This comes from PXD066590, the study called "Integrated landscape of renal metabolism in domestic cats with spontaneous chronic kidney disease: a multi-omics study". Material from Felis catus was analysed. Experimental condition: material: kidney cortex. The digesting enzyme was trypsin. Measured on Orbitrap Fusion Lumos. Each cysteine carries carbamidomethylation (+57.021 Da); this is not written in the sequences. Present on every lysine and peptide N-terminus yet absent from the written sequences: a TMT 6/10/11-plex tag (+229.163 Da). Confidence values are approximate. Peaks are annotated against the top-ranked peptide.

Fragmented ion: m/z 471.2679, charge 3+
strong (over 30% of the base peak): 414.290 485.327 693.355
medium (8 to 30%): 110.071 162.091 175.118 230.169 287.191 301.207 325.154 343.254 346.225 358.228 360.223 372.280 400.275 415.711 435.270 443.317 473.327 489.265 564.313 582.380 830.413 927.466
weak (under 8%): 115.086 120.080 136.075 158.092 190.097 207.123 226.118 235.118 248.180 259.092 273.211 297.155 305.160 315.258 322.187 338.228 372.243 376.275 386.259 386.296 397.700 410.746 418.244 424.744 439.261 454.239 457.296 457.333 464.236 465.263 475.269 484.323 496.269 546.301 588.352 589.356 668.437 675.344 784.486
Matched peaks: 175.118 y1+ | 322.187 y2+ | 435.270 y3+ | 564.313 y4+ | 693.355 y5+ | 830.413 y6+ | 415.711 y6++ | 927.466 y7+ | 464.236 y7++ | 301.207 b1+ | 414.290 b2+ | 485.327 b3+ | 582.380 b4+ | 360.223 b5++ | 424.744 b6++ | 489.265 b7++ | 158.092 y1-NH3+ | 305.160 y2-NH3+ | 418.244 y3-NH3+ | 546.301 y4-H2O+ | 675.344 y5-H2O+ | 273.211 a1+ | 386.296 a2+ | 457.333 a3+ | 465.263 precursor-H2O+++ | 207.123 internal PH-CO | 235.118 internal PH | 259.092 internal EE | 110.071 imm(H) | 120.080 imm(F) | 230.169 whole tag
Sequences that fit: {"ALAPHEELFR": 0.99}
Modifications: only the fixed ones | Formula: C62[13C]4H103N16[15N]O17 | Error: -0.3 ppm | Backbone bonds with an ion: 9 of 9 | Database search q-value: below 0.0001 | Protein: Evolutionarily conserved signaling intermediate in Toll pathway, mitochondrial (ECSIT, A0ABI7ZU16)